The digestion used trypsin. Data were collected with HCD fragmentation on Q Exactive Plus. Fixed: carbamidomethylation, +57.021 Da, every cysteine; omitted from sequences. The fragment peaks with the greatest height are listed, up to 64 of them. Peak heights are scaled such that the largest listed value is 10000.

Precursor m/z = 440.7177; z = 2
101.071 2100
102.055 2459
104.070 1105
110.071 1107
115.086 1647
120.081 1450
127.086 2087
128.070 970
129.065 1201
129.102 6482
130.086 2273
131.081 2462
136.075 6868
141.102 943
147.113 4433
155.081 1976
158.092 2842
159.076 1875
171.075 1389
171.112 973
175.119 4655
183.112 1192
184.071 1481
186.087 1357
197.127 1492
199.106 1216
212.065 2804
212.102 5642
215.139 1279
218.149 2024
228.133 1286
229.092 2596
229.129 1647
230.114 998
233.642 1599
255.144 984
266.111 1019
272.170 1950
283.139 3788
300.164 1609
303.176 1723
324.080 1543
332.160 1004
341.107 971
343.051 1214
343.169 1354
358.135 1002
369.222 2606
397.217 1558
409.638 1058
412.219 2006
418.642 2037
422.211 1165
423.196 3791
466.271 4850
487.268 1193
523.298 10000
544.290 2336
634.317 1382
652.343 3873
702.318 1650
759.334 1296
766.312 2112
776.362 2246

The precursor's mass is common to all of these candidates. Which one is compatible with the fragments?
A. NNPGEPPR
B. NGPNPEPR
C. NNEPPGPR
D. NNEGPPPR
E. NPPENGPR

D, namely NNEGPPPR.

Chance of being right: 99%
Annotated peaks:
- 523.298: y5
- 466.271: y4
- 175.119: y1
- 652.343: y6
- 158.092: y1-NH3
- 212.065: b2-NH3
- 369.222: y3
- 229.092: b2
- 102.055: imm E
- 272.170: y2
- 233.642: y4++
- 358.135: b3
- 255.144: y2-NH3
- 341.107: b3-NH3